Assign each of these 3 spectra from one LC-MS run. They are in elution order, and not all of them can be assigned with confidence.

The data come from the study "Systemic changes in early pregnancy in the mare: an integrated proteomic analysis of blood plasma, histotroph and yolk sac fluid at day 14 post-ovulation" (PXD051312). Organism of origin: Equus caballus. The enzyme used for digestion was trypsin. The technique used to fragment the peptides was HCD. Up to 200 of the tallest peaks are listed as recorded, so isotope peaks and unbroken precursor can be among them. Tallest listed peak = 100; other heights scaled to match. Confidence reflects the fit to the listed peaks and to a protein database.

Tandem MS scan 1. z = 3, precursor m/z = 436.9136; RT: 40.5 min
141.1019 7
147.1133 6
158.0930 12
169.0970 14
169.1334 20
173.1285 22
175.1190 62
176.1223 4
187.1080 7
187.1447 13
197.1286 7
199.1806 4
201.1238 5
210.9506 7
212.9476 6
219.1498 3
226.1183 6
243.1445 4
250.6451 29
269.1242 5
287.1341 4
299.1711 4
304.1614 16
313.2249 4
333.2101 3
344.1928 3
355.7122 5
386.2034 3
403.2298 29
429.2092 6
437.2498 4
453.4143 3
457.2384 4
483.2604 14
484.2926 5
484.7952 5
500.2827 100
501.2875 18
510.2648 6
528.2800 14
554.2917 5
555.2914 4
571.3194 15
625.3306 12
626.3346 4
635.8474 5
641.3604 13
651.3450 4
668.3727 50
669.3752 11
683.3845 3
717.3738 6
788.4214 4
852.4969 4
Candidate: VN(deam)NKALPAPVER (60%); else VNN(deam)KALPAPVER (35%)
The fragments leave the site open.
Assigned peaks for the first candidate: y1 (175.1190); y2 (304.1614); y3 (403.2298); y4 (500.2827); y4^2+ (250.6451); y5 (571.3194); y6 (668.3727); y8 (852.4969); b4 (457.2384); b5 (528.2800); b6 (641.3604); y1-NH3 (158.0930); y2-NH3 (287.1341); y3-NH3 (386.2034); y4-NH3 (483.2604); y5-NH3 (554.2917); y6-NH3 (651.3450); b5-H2O (510.2648); a2 (187.1080); int PA-CO (141.1019); int PA (169.0970); int PV-CO (169.1334); int PV (197.1286); int NK (243.1445); int KAL (313.2249); int N(deam)NKA (429.2092); y1 isotope (176.1223); y4 isotope (501.2875); y5-NH3 isotope (555.2914); y6 isotope (669.3752)

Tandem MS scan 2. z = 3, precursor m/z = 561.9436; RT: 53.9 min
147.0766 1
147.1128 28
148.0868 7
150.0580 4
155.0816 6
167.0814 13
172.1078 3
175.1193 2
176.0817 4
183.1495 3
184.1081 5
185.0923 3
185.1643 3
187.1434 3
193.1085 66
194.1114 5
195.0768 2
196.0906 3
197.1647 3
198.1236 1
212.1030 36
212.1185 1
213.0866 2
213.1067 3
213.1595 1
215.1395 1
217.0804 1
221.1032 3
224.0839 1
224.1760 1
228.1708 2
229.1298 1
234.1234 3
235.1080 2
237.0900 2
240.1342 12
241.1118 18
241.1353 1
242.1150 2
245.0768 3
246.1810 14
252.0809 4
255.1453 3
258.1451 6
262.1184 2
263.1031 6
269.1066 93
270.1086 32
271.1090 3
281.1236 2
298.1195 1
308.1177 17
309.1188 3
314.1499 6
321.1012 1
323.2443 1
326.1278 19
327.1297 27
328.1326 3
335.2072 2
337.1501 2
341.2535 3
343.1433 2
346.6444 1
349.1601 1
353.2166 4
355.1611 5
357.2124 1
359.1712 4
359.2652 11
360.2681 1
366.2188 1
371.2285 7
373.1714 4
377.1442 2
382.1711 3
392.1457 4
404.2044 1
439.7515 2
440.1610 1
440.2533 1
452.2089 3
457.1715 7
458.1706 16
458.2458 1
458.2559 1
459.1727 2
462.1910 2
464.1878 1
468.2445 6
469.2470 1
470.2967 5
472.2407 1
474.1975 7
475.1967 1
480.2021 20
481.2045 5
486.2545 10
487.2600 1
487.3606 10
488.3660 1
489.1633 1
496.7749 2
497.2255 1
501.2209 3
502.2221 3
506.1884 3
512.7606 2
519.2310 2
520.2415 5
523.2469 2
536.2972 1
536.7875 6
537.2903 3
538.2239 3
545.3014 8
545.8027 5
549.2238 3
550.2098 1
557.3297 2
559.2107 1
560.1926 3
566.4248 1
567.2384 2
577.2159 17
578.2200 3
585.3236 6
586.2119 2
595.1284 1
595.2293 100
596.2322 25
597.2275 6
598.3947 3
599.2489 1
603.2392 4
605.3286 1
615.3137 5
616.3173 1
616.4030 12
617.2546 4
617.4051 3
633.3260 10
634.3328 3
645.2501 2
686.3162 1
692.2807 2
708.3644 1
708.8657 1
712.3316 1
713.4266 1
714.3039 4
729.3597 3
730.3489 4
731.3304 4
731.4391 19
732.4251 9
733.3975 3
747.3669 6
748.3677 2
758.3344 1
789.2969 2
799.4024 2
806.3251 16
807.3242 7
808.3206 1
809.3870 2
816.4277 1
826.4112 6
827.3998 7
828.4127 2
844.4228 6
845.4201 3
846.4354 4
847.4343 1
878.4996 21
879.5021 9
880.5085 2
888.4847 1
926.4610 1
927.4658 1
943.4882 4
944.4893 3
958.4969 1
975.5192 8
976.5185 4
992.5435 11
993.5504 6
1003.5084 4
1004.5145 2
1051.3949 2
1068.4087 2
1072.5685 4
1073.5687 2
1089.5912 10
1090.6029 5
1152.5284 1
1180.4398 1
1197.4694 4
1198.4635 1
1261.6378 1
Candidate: HMGPGDPNFDEKLVK (99%)
Assigned peaks: y1 (147.1128); y2 (246.1810); y3 (359.2652); y4 (487.3606); y5 (616.4030); y6^2+ (366.2188); y7 (878.4996); y7^2+ (439.7515); y8 (992.5435); y8^2+ (496.7749); y9 (1089.5912); y9^2+ (545.3014); y11 (1261.6378); y13^2+ (708.3644); b2 (269.1066); b3 (326.1278); b5 (480.2021); b6 (595.2293); b6^2+ (298.1195); b7 (692.2807); b7^2+ (346.6444); b8 (806.3251); b11 (1197.4694); y2-H2O (228.1708); y3-H2O (341.2535); y5-H2O (598.3947); y6-H2O^2+ (357.2124); y8-NH3 (975.5192); y9-NH3 (1072.5685); y9-H2O^2+ (536.2972); y9-NH3^2+ (536.7875); b3-H2O (308.1177); b5-H2O (462.1910); b6-H2O (577.2159); b8-NH3 (789.2969); b10-NH3 (1051.3949); b11-NH3 (1180.4398); a2 (241.1118); a5 (452.2089); a6 (567.2384); int GP (155.0816); int PN-CO (184.1081); int DP-CO (185.0923); int LV-CO (185.1643); int PN (212.1030); int DP (213.0866); int LV (213.1595); int DE-CO (217.0804); int NF-CO (234.1234); int FD-CO (235.1080); int EK-H2O (240.1342); int DE (245.0768); int EK (258.1451); int NF (262.1184); int FD (263.1031); int PGD (270.1086); int DPN (327.1297); int MGPG (343.1433); int EKL-H2O (353.2166); int DEK-H2O (355.1611); int PNF (359.1712); int EKL (371.2285); int DEK (373.1714); int NFD (377.1442); int FDE (392.1457); int EKLV (470.2967); int DPNF (474.1975); int PGDPN (481.2045); int DEKL (486.2545); int NFDE (506.1884); int FDEK (520.2415); int PNFDE (603.2392); int PN isotope (213.1067); int EK-H2O isotope (241.1353); a2 isotope (242.1150); int PGD isotope (271.1090); b3-H2O isotope (309.1188); int DPN isotope (328.1326); y3 isotope (360.2681); y7^2+ isotope (440.2533); int DPNF isotope (475.1967); int DEKL isotope (487.2600); y4 isotope (488.3660); y9-NH3^2+ isotope (537.2903); y9^2+ isotope (545.8027); b6-H2O isotope (578.2200); b6 isotope (596.2322); y5 isotope (617.4051); y13^2+ isotope (708.8657); b8 isotope (807.3242); b8 2nd isotope (808.3206); y7 isotope (879.5021); y7 2nd isotope (880.5085); y8-NH3 isotope (976.5185); y8 isotope (993.5504); y9-NH3 isotope (1073.5687); y9 isotope (1090.6029); b11 isotope (1198.4635)

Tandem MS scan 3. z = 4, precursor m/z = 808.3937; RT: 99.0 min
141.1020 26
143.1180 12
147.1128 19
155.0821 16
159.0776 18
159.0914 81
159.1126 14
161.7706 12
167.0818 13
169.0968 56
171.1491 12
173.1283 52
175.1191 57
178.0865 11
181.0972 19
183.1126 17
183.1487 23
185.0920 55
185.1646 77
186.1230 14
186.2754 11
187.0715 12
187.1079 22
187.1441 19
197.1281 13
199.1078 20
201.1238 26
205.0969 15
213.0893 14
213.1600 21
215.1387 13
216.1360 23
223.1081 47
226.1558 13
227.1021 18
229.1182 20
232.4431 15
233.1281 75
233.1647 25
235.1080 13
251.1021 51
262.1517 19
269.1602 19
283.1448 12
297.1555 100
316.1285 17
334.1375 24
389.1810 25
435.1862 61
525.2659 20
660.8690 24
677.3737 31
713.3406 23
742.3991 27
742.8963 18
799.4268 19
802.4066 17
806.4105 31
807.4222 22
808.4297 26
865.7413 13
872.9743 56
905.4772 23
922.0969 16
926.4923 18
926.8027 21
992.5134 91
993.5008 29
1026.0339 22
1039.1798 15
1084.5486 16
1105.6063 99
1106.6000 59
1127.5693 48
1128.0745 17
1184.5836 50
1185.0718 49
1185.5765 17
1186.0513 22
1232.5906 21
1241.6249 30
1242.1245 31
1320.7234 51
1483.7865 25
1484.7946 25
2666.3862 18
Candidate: YSTTPAQLN(deam)SDGSYFLYSKLSVETSRWK as its M+1 isotope (85%); else something else (15%)
Assigned peaks: y1 (147.1128); y5 (677.3737); y6 (806.4105); y7 (905.4772); y8 (992.5134); y9 (1105.6063); y11 (1320.7234); y11^2+ (660.8690); y12 (1483.7865); y12^2+ (742.3991); y17^2+ (1026.0339); y20^2+ (1184.5836); b2 (251.1021); y21-NH3^2+ (1232.5906); b3-H2O (334.1375); b4-H2O (435.1862); a2 (223.1081); int PAQ (297.1555); int PAQLN(deam) (525.2659); immonium W (159.0914); y12^2+ isotope (742.8963); y9 isotope (1106.6000); y12 isotope (1484.7946)